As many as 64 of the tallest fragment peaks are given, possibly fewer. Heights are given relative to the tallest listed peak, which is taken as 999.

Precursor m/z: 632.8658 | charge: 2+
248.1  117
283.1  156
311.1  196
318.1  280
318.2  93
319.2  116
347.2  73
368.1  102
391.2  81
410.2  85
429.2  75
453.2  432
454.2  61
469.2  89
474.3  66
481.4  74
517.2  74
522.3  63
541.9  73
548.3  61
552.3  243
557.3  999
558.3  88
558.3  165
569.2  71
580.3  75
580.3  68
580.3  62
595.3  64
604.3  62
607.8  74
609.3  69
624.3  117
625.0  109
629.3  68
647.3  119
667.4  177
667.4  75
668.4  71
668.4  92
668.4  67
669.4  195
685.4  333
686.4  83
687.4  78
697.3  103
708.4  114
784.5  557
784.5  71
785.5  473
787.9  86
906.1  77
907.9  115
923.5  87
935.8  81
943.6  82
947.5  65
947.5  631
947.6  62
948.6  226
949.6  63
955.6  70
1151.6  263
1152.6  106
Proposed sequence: LGFYVQPLVTK
Confidence: 99%
Chemical formula: C62H97N13O15; Theoretical neutral mass: 1263.7227 Da; Precursor error: -4.5 ppm; Explained intensity: 51%
What each peak is: y(5) = 557.3, y(8) = 947.5, y(7) = 784.5, a(4) = 453.2, y(6) = 685.4, b(3) = 318.1, y(10) = 1151.6, a(5) = 552.3, y(6)-H2O = 667.4, y(2) = 248.1, b(6) = 708.4, y(10) 13C = 1152.6, y(5) 13C = 558.3, y(6) 13C = 686.4, b(5) = 580.3, b(4) = 481.4, y(3) = 347.2, y(8)²⁺ = 474.3

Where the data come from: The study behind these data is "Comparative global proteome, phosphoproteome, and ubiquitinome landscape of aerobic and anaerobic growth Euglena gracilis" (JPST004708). This one is from Euglena gracilis. Conditions of this sample: strain: NIES-48; material: cells; treatment: aerobic; medium: nitrogen-free modified Cramer-Myers medium pH 3.5; extract: K-epsilon-GG ubiquitin remnant peptide enrichment; method: timsTOF HT, 60 min gradient, DDA. The proteins had been digested by trypsin. Fragment tolerance: 0.5 m/z.